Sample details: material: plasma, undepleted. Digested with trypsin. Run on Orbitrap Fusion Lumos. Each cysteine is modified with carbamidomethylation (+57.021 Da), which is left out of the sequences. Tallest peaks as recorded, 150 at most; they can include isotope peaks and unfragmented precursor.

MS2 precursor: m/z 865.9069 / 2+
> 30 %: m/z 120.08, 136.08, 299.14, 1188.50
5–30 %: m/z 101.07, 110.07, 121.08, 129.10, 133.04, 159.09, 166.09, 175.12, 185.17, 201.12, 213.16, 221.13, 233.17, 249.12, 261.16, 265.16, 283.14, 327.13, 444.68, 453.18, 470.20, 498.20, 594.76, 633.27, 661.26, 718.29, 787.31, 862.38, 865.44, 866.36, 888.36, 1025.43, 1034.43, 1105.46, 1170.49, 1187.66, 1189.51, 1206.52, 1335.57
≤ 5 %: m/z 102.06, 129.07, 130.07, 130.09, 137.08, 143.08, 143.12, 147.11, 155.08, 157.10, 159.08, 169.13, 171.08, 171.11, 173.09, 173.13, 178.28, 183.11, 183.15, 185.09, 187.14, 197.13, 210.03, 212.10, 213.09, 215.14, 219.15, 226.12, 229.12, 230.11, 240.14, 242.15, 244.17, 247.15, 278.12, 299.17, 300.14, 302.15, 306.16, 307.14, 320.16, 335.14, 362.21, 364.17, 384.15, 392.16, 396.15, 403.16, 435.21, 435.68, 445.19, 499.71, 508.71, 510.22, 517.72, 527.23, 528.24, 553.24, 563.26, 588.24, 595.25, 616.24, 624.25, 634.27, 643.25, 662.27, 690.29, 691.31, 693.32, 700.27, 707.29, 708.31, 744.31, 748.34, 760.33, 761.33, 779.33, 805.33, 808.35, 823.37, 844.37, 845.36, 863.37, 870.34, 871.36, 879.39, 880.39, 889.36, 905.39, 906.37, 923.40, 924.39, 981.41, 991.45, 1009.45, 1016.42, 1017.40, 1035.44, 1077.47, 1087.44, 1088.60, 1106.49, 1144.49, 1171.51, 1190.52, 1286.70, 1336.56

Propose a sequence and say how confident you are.
  YYGGGYGSTQATFLVF (confidence 99%)

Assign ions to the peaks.
101.07 = immonium Q, 120.08 = immonium F, 121.08 = immonium F+i, 136.08 = immonium Y, 137.08 = immonium Y+i, 155.08 = internal AT-H2O, 166.09 = y1, 173.09 = internal AT, 185.17 = internal LV-CO, 212.10 = internal TQ-H2O, 213.16 = internal LV, 221.13 = internal TF-CO, 230.11 = internal TQ, 233.17 = internal FL-CO, 249.12 = internal TF, 261.16 = internal FL, 265.16 = y2, 278.12 = internal YGG, 299.14 = a2, 300.14 = a2+i, 302.15 = internal ATF-H2O, 320.16 = internal ATF, 327.13 = b2, 335.14 = internal YGGG, 362.21 = internal TFL, 384.15 = b3, 470.20 = a5, 498.20 = b5, 633.27 = a6, 634.27 = a6+i, 643.25 = b6-H2O, 661.26 = b6, 662.27 = b6+i, 690.29 = a7, 700.27 = b7-H2O, 718.29 = b7, 787.31 = b8-H2O, 805.33 = b8, 888.36 = b9-H2O, 889.36 = b9-H2O+i, 906.37 = b9, 1016.42 = b10-H2O, 1017.40 = b10-NH3, 1034.43 = b10, 1035.44 = b10+i, 1077.47 = a11, 1087.44 = b11-H2O, 1105.46 = b11, 1188.50 = b12-H2O, 1189.51 = b12-H2O+i, 1206.52 = b12, 1335.57 = b13-H2O

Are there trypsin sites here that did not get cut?
Missed sites: 0.

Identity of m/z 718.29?
The ion b7 accounts for m/z 718.29: the first 7 residues (YYGGGYG), charge 1+.

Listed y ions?
y1 and y2.

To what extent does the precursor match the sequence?
The m/z should be 865.9067 in theory, so the error is +0.3 ppm.